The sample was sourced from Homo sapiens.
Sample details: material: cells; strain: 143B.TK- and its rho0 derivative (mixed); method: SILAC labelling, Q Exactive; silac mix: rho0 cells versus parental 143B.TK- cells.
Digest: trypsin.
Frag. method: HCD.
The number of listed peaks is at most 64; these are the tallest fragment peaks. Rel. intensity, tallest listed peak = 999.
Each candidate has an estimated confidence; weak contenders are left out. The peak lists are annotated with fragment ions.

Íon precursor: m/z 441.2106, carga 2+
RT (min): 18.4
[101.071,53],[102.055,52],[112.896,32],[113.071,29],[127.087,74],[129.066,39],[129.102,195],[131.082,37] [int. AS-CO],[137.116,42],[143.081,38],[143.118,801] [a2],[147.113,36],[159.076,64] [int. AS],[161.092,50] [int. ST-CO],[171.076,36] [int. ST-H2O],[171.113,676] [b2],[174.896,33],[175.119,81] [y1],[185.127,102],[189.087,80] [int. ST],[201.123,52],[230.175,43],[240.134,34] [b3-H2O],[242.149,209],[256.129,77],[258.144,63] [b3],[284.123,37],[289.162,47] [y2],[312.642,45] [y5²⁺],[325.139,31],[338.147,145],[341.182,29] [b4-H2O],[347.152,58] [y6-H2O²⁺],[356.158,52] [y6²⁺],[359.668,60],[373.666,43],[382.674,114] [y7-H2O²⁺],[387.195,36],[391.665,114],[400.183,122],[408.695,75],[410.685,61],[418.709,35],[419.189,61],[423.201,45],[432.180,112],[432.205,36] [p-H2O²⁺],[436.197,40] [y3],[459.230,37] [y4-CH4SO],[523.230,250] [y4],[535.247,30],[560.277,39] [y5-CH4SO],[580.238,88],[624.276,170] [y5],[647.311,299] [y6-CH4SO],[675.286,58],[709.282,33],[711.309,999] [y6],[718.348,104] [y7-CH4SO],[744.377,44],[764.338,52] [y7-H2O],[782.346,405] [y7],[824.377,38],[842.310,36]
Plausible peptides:
1. VASTSM(+15.99)NR (high)
Formula: C33H60N12O14S; Calculated monoisotopic mass: 880.4073 Da; Intensity explained: 66%; Bond coverage: 7 of 7; Organism: Homo sapiens; Observed mass: 880.407 Da; Stretches of unproven order: none